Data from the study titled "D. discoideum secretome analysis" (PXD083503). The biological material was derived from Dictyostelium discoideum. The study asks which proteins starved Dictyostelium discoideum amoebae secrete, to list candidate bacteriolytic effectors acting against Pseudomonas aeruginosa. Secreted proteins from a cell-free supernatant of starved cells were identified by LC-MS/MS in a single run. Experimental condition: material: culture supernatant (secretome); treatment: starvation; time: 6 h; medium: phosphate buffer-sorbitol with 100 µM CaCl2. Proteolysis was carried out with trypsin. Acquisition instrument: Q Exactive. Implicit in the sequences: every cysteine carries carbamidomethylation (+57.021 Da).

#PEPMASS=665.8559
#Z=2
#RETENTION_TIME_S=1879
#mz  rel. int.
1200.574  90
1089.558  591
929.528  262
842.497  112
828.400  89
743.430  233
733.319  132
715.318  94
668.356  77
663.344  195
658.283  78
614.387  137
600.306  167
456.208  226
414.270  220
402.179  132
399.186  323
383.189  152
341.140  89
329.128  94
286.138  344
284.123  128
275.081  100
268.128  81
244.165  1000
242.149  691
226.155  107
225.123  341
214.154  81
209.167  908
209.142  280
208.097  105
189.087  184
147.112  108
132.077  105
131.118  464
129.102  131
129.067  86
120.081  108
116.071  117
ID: IQCSVETVGIPK
Confidence in the match: firm
Close rivals: none close
Modified residues: only the fixed ones
Formula: C57H99N15O19S
Explained intensity: 48%
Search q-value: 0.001
Organism: Dictyostelium discoideum
Neutral mass: 1329.697 Da
Residues whose order the peaks leave open: I1-Q2, T7-V8, G9-I10
Matched peaks:
129.102: y1-H2O
147.112: y1
214.154: a2
225.123: b2-NH3
226.155: y2-H2O
242.149: b2
244.165: y2
402.179: b3
414.270: y4
600.306: y11-H2O++
614.387: y6
743.430: y7
842.497: y8
929.528: y9
1089.558: y10